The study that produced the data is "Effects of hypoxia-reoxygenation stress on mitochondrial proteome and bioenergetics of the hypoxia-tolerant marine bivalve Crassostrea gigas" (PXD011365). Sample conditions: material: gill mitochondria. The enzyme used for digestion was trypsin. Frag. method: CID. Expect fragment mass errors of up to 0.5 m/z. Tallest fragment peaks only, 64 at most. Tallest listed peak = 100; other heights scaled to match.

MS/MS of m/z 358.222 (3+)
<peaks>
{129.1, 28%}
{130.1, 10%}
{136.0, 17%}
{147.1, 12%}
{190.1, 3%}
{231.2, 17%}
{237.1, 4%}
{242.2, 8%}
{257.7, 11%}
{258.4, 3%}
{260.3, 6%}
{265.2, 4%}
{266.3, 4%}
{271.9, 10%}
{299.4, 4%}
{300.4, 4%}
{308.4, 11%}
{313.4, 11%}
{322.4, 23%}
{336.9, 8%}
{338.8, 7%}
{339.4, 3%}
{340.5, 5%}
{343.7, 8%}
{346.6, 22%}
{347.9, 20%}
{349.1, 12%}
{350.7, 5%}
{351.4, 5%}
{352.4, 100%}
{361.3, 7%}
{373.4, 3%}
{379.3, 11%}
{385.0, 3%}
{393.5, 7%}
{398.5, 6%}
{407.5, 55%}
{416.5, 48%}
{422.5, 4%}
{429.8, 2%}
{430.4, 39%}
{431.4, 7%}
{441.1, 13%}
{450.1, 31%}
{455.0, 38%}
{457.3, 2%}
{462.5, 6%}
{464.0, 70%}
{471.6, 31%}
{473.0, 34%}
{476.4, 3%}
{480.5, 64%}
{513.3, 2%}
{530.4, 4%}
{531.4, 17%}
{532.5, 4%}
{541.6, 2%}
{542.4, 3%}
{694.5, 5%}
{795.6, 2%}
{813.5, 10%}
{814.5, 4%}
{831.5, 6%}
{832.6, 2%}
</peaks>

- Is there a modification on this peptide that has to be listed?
  No modifications to list.

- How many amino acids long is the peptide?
  Length: 9 residues.

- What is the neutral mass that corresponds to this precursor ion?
  First m/z − 1.00728, then × 3: 1071.644 Da.

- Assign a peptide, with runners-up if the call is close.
  #1 IKHYTGILK (prob. 99%)

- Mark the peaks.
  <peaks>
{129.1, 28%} y1-H2O
{130.1, 10%} ?
{136.0, 17%} imm(Y)
{147.1, 12%} y1
{190.1, 3%} ?
{231.2, 17%} ?
{237.1, 4%} ?
{242.2, 8%} b2
{257.7, 11%} ?
{258.4, 3%} ?
{260.3, 6%} y2
{265.2, 4%} ?
{266.3, 4%} ?
{271.9, 10%} ?
{299.4, 4%} ?
{300.4, 4%} ?
{308.4, 11%} ?
{313.4, 11%} b5-H2O(2+)
{322.4, 23%} b5(2+)
{336.9, 8%} ?
{338.8, 7%} ?
{339.4, 3%} ?
{340.5, 5%} ?
{343.7, 8%} ?
{346.6, 22%} ?
{347.9, 20%} y6(2+)
{349.1, 12%} ?
{350.7, 5%} b6(2+)
{351.4, 5%} ?
{352.4, 100%} prec-H2O(3+)
{361.3, 7%} b3-H2O
{373.4, 3%} y3
{379.3, 11%} b3
{385.0, 3%} ?
{393.5, 7%} ?
{398.5, 6%} ?
{407.5, 55%} b7(2+)
{416.5, 48%} y7(2+)
{422.5, 4%} ?
{429.8, 2%} ?
{430.4, 39%} y4
{431.4, 7%} y4 isotope
{441.1, 13%} ?
{450.1, 31%} ?
{455.0, 38%} b8-H2O(2+)
{457.3, 2%} ?
{462.5, 6%} ?
{464.0, 70%} b8(2+)
{471.6, 31%} ?
{473.0, 34%} ?
{476.4, 3%} ?
{480.5, 64%} y8(2+)
{513.3, 2%} ?
{530.4, 4%} ?
{531.4, 17%} y5
{532.5, 4%} y5 isotope
{541.6, 2%} ?
{542.4, 3%} b4
{694.5, 5%} y6
{795.6, 2%} ?
{813.5, 10%} b7
{814.5, 4%} b7 isotope
{831.5, 6%} y7
{832.6, 2%} y7 isotope
</peaks>

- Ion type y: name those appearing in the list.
  y1, y2, y3, y4, y5, y6, y7 and y8.

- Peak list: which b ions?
  b2, b3, b4, b5, b6, b7 and b8.

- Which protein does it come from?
  Oligomycin sensitivity conferral protein (CGI_10018683, K1RG04), residues 975 to 983 (other genes whose proteins hold it: 5).

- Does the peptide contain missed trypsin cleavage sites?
  1, namely after K2.